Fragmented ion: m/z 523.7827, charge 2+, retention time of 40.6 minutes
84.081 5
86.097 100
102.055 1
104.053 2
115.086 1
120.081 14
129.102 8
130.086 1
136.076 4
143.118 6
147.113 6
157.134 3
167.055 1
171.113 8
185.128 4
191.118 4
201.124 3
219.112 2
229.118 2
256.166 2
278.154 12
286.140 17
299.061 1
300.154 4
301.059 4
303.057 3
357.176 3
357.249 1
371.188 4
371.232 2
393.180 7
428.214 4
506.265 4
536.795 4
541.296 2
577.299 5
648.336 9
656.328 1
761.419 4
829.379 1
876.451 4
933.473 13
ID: IGDLAALDMK - secure, 99%
Modifications: none
Chemical formula: C45H79N11O15S
Monoisotopic mass: 1045.5478 Da
Precursor mass error: +2.9 ppm
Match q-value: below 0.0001
Organism: Caulobacter vibrioides
Fragment assignments:
m/z 147.113: y1
m/z 278.154: y2
m/z 393.180: y3
m/z 506.265: y4
m/z 577.299: y5
m/z 648.336: y6
m/z 761.419: y7
m/z 876.451: y8
m/z 933.473: y9
m/z 171.113: b2
m/z 286.140: b3
m/z 541.296: b6
m/z 129.102: y1-H2O
m/z 130.086: y1-NH3
m/z 143.118: a2
m/z 157.134: int. LA-CO
m/z 185.128: int. LA
m/z 201.124: int. DL-CO
m/z 229.118: int. DL
m/z 256.166: int. LAA
m/z 300.154: int. DLA
m/z 357.176: int. GDLA
m/z 84.081: K-NH3 immonium
m/z 86.097: L/I immonium
m/z 104.053: M immonium

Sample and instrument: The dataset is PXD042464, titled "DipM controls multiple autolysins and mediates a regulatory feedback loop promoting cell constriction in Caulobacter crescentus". Organism: Caulobacter vibrioides. Sample conditions: strain: NA1000 derivative; material: cells; extract: anti-FLAG co-immunoprecipitation after formaldehyde crosslinking. Enzyme: trypsin. MS/MS on Q Exactive Plus, fragmentation by HCD.